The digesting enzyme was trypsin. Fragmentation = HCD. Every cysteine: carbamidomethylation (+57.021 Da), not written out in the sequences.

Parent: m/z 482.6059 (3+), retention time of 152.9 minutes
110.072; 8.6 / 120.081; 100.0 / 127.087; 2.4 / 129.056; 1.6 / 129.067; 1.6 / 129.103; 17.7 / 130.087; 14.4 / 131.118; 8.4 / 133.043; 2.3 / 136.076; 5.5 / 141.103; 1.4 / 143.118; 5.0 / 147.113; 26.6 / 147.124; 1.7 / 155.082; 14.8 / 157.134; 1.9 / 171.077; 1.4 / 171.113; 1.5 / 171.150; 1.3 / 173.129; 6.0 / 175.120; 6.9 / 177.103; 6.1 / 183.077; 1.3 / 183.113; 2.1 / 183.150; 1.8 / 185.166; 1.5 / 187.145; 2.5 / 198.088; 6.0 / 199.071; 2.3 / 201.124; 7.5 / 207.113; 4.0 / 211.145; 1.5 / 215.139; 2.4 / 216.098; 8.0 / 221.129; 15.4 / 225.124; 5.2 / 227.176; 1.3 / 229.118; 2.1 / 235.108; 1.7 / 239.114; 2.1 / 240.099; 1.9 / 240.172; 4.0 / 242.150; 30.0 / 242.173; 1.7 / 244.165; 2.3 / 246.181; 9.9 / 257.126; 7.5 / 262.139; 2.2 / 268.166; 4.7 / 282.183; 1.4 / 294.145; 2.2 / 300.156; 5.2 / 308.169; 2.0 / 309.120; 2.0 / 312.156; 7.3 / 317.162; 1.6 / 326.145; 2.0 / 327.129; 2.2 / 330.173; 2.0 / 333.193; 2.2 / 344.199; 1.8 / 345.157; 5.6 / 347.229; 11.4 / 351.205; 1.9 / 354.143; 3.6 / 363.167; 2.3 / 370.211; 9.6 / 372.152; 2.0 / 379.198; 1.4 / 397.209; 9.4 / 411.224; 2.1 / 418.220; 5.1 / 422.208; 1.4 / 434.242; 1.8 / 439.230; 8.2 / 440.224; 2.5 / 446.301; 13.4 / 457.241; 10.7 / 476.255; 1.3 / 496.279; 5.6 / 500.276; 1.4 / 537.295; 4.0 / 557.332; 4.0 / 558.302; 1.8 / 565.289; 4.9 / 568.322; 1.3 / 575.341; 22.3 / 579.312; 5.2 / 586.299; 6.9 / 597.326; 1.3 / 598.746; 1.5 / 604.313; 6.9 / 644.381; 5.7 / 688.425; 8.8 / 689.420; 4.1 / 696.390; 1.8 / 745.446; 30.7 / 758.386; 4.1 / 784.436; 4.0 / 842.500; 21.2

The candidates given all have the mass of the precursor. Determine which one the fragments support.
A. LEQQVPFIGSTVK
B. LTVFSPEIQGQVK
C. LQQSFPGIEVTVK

Answer: C (LQQSFPGIEVTVK). Matched b and y ions: 3 for A, 3 for B and 13 for C.

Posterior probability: 0.99
Peak labels: y1 +K at 147.113; y2 +V at 246.181; y3 +T at 347.229; y4 +V at 446.301; y5 +E at 575.341; y6 +I at 688.425; y7 +G at 745.446; y8 +P at 842.500; b2 +LQ at 242.150; b3 +Q at 370.211; b4 +S at 457.241; b5 +F at 604.313; b7 +PG at 758.386; y1-H2O at 129.103; y1-NH3 at 130.087; y4-NH3++ at 215.139; y5-H2O at 557.332; b2-NH3 at 225.124; b4-H2O at 439.230; b5-H2O at 586.299; int PG-CO at 127.087; int GI-CO at 143.118; int PG at 155.082; int GI at 171.113; int VT-CO at 173.129; int VT-H2O at 183.113; int QS-H2O at 198.088; int VT at 201.124; int SF-CO at 207.113; int QS at 216.098; int EV at 229.118; int SF at 235.108; int QQ at 257.126; int PGI at 268.166; int GIE at 300.156; int QSF-H2O at 345.157; int QSF at 363.167; int PGIE at 397.209; int PGIEV at 496.279; int PGIEVT at 597.326; imm. F at 120.081